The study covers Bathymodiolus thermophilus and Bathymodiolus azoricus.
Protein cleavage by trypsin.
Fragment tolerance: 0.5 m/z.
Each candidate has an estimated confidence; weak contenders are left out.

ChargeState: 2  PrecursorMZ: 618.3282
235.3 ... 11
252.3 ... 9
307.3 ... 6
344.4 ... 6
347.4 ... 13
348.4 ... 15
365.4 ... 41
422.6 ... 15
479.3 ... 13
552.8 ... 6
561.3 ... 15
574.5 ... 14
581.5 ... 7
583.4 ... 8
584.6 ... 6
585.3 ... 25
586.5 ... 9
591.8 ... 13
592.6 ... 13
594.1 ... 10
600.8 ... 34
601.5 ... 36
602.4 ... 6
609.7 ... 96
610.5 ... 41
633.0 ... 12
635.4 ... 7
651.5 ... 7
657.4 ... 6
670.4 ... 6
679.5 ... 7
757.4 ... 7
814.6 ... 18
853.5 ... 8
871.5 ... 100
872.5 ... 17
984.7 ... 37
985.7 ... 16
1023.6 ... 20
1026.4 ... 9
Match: NHLGGTAPNQVK
Probability correct: 0.99
Also possible: n/a
Modifications: none
Calculated mass: 1234.6418 Da
Error: +0.0 ppm
Share of listed intensity explained: 61%
Bond coverage: 6 of 11
Observed mass: 1234.642 Da
Peak labels:
871.5 → y9
609.7 → parent-H2O(2+)
365.4 → b3
984.7 → y10
585.3 → y5
814.6 → y8
872.5 → y9 13C
985.7 → y10 13C
348.4 → b3-NH3
561.3 → y11(2+)
479.3 → b5
347.4 → b3-H2O
235.3 → b2-NH3
586.5 → y5 13C
252.3 → b2
853.5 → y9-H2O
651.5 → b7
757.4 → y7